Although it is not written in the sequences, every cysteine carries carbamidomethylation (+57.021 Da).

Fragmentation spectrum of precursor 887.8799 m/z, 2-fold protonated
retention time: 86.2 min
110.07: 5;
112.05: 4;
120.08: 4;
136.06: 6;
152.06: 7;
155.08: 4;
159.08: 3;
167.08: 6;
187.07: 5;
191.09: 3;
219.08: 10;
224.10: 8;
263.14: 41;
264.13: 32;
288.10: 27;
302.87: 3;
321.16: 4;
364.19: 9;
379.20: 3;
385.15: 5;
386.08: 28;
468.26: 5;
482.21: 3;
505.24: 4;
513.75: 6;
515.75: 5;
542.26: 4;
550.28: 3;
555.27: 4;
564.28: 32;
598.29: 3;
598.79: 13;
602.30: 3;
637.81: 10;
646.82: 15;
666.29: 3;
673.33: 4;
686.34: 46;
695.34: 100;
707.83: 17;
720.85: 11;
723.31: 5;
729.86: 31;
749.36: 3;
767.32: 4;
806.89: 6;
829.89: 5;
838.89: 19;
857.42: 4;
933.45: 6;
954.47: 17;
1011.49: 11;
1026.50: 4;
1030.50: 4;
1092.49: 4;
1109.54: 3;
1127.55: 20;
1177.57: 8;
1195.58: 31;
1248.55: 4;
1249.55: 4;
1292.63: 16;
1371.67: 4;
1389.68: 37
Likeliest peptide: M(ox)AS(ph)PPPSGPPSATHTPF
Match confidence: 0.99
Theoretical neutral mass: 1773.7433 Da; Precursor error: +1.1 ppm; Cleavages seen: 11 of 16; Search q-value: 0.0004; Protein match: Microtubule-associated protein 1A (MAP1A, P78559); Taxon: Homo sapiens; Precursor neutral mass: 1773.745 Da; Termini: one end was not made by the enzyme
Assigned peaks:
263.14	y(2)
364.19	y(3)
602.30	y(5)
673.33	y(6)
857.42	y(8)
954.47	y(9)
1011.49	y(10)
1195.58	y(12)
598.29	y(12)²⁺
1292.63	y(13)
646.82	y(13)²⁺
1389.68	y(14)
695.34	y(14)²⁺
219.08	b(2)
386.08	b(3)
1177.57	y(12)-H2O
637.81	y(13)-H2O²⁺
1371.67	y(14)-H2O
686.34	y(14)-H2O²⁺
729.86	y(15)-H3PO4²⁺
155.08	b(2)-CH4SO
288.10	b(3)-H3PO4
385.15	b(4)-H3PO4
482.21	b(5)-H3PO4
666.29	b(7)-H3PO4
723.31	b(8)-H3PO4
707.83	b(15)-H3PO4²⁺
191.09	a(2)
838.89	prec-H3PO4²⁺
159.08	internal-SA
379.20	internal-PPPS
110.07	imm. H
120.08	imm. F

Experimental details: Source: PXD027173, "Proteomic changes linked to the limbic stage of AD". The biological source of the sample is Homo sapiens. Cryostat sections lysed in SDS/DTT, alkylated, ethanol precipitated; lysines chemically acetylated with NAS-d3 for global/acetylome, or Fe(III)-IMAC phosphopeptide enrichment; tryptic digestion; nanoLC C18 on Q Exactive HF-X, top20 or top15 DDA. Recorded for this sample: material: brain tissue, entorhinal cortex; clinical group: Alzheimer's disease (Braak stage III-IV); extract: Fe(III)-IMAC phosphopeptide enrichment. Digested with trypsin. The data were collected using HCD fragmentation.